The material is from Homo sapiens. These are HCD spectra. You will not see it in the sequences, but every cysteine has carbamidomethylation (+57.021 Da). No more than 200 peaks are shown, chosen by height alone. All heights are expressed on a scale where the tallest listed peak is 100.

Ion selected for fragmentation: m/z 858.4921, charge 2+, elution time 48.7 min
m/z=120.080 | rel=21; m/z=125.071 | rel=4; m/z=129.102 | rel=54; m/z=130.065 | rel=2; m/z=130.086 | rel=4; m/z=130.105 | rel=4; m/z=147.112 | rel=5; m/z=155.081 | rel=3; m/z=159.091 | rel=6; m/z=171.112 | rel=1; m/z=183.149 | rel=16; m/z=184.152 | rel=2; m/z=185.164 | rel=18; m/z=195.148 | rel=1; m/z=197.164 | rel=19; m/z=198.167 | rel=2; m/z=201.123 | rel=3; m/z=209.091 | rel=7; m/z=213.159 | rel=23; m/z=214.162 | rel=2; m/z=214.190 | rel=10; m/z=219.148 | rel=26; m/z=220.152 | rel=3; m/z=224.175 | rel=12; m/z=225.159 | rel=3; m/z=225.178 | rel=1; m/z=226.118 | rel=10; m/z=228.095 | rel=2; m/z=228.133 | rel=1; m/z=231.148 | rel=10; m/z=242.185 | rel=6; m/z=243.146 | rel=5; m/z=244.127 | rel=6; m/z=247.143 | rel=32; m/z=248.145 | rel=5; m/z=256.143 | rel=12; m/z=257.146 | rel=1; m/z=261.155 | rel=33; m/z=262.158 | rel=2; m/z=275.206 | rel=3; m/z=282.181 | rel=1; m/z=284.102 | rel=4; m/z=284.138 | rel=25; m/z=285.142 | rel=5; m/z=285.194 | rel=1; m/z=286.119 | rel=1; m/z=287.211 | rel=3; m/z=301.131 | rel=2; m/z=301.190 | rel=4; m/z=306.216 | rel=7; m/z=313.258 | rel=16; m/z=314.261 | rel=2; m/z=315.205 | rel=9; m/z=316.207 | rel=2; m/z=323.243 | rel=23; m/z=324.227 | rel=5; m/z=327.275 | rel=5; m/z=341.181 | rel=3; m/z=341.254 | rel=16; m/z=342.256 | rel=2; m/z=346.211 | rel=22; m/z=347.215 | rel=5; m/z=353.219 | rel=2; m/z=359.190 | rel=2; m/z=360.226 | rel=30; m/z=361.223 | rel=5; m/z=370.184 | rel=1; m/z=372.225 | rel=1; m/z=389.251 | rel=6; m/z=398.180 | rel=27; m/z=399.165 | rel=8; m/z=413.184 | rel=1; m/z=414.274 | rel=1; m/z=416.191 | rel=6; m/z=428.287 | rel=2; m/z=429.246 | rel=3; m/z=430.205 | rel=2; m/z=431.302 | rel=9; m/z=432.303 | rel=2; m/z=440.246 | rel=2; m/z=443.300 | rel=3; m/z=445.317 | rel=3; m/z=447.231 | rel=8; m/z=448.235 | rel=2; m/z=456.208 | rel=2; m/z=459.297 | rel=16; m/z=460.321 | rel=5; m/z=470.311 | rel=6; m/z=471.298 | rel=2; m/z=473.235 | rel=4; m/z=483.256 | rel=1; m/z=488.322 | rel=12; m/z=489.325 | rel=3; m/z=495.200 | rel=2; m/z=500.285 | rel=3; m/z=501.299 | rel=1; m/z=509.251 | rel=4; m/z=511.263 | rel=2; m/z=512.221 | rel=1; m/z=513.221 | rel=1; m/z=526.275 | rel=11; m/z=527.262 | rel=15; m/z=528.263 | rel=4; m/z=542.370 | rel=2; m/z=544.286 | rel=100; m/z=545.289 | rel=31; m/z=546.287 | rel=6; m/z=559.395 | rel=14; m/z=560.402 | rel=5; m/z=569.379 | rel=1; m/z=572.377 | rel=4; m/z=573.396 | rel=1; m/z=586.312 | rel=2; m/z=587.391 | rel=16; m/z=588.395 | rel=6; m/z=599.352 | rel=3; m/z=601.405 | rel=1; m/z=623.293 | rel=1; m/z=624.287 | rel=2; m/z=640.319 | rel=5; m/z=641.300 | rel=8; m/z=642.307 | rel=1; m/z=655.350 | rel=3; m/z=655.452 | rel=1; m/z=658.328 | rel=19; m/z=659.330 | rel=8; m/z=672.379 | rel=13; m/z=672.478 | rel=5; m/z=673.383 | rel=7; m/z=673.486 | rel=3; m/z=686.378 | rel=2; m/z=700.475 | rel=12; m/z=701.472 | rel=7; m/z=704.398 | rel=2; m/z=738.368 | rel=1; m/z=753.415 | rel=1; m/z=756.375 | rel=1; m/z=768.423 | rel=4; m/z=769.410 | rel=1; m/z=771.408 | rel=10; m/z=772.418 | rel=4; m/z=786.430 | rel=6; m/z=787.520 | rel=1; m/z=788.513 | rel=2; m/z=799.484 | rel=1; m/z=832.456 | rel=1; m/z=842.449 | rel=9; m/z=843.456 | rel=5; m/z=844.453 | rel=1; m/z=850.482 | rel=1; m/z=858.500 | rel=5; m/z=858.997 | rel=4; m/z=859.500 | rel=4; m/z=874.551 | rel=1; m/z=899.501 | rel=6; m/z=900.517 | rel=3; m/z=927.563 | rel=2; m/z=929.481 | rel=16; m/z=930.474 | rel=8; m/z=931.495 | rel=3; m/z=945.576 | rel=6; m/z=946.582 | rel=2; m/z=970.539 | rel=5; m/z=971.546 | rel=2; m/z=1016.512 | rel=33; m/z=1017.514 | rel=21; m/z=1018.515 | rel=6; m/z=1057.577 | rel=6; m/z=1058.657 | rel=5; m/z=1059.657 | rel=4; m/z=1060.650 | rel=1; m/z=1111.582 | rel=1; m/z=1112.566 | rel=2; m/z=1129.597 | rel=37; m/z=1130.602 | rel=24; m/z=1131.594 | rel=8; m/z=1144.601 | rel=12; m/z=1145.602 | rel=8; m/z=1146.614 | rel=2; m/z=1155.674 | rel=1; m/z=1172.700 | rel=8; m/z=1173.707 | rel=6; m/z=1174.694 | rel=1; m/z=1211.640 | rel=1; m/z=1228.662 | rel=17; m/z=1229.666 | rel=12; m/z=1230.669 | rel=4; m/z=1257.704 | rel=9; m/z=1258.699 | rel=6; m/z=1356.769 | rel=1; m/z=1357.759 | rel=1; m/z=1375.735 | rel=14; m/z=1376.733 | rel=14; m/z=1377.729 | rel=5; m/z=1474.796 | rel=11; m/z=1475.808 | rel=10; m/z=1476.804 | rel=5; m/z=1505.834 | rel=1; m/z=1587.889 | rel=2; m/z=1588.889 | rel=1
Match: KIVFVLSSALNPWNK
Confidence: 0.99
Modifications: none
Calculated monoisotopic mass: 1714.9770 Da
Taxon: Homo sapiens
Residues whose order the peaks leave open: none
Ion assignments: 147.112 -> y(1) +K; 261.155 -> y(2) +N; 447.231 -> y(3) +W; 544.286 -> y(4) +P; 658.328 -> y(5) +N; 771.408 -> y(6) +L; 842.449 -> y(7) +A; 929.481 -> y(8) +S; 1016.512 -> y(9) +S; 1129.597 -> y(10) +L; 1228.662 -> y(11) +V; 1375.735 -> y(12) +F; 1474.796 -> y(13) +V; 1587.889 -> y(14) +I; 242.185 -> b(2) +KI; 341.254 -> b(3) +V; 488.322 -> b(4) +F; 587.391 -> b(5) +V; 700.475 -> b(6) +L; 945.576 -> b(9) +SSA; 1058.657 -> b(10) +L; 1172.700 -> b(11) +N; 129.102 -> y(1)-H2O; 130.086 -> y(1)-NH3; 243.146 -> y(2)-H2O; 244.127 -> y(2)-NH3; 430.205 -> y(3)-NH3; 526.275 -> y(4)-H2O; 527.262 -> y(4)-NH3; 641.300 -> y(5)-NH3; 1111.582 -> y(10)-H2O; 1112.566 -> y(10)-NH3; 1211.640 -> y(11)-NH3; 224.175 -> b(2)-H2O; 225.159 -> b(2)-NH3; 323.243 -> b(3)-H2O; 324.227 -> b(3)-NH3; 470.311 -> b(4)-H2O; 471.298 -> b(4)-NH3; 569.379 -> b(5)-H2O; 927.563 -> b(9)-H2O; 1155.674 -> b(11)-NH3; 214.190 -> a(2); 313.258 -> a(3); 559.395 -> a(5); 672.478 -> a(6); 185.164 -> int. IV-CO; 201.123 -> int. LS; 213.159 -> int. IV; 219.148 -> int. VF-CO; 228.133 -> int. LN; 247.143 -> int. VF; 256.143 -> int. PW-CO; 284.138 -> int. PW; 346.211 -> int. VFV; 359.190 -> int. LSSA; 360.226 -> int. IVF; 398.180 -> int. NPW; 459.297 -> int. IVFV; 511.263 -> int. LNPW; 512.221 -> int. NPWN; 120.080 -> imm(F); 159.091 -> imm(W); 130.105 -> y(1)-H2O iso1; 214.162 -> int. IV iso1; 220.152 -> int. VF-CO iso1; 225.178 -> b(2)-H2O iso1; 248.145 -> int. VF iso1; 257.146 -> int. PW-CO iso1; 262.158 -> y(2) iso1; 285.142 -> int. PW iso1; 314.261 -> a(3) iso1; 342.256 -> b(3) iso1; 347.215 -> int. VFV iso1; 448.235 -> y(3) iso1; 489.325 -> b(4) iso1; 528.263 -> y(4)-NH3 iso1; 545.289 -> y(4) iso1; 560.402 -> a(5) iso1; 588.395 -> b(5) iso1; 642.307 -> y(5)-NH3 iso1; 659.330 -> y(5) iso1; 673.486 -> a(6) iso1; 701.472 -> b(6) iso1; 772.418 -> y(6) iso1; 843.456 -> y(7) iso1; 844.453 -> y(7) iso2; 946.582 -> b(9) iso1; 1017.514 -> y(9) iso1; 1018.515 -> y(9) iso2; 1059.657 -> b(10) iso1; 1130.602 -> y(10) iso1; 1173.707 -> b(11) iso1; 1229.666 -> y(11) iso1; 1230.669 -> y(11) iso2; 1376.733 -> y(12) iso1; 1377.729 -> y(12) iso2; 1475.808 -> y(13) iso1; 1476.804 -> y(13) iso2; 1588.889 -> y(14) iso1